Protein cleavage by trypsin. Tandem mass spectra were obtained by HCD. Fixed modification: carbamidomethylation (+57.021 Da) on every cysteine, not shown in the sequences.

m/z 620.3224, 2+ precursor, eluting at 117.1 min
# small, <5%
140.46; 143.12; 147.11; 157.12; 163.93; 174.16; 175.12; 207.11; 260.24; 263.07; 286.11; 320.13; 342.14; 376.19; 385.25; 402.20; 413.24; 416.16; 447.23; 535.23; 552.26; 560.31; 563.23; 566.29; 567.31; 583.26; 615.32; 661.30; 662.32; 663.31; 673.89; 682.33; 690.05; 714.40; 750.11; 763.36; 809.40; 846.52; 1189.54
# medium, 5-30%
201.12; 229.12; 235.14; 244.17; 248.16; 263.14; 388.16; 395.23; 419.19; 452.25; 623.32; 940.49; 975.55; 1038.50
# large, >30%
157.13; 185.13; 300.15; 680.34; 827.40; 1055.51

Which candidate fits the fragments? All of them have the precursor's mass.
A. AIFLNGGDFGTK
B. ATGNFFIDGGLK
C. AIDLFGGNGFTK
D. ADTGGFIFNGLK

C. Matched b and y ions: 5 for A, 1 for B, 14 for C and 3 for D.

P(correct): 99%
Fragment annotation:
y1: 147.11
a2: 157.13
b2: 185.13
int. ID-CO: 201.12
int. ID: 229.12
y2: 248.16
int. GGNG: 286.11
b3: 300.15
int. DLF: 376.19
a4: 385.25
y3: 395.23
b4: 413.24
y4: 452.25
b5: 560.31
y5: 566.29
y6: 623.32
y7-H2O: 662.32
y7-NH3: 663.31
y7: 680.34
y8-H2O: 809.40
y8: 827.40
y9: 940.49
y10: 1055.51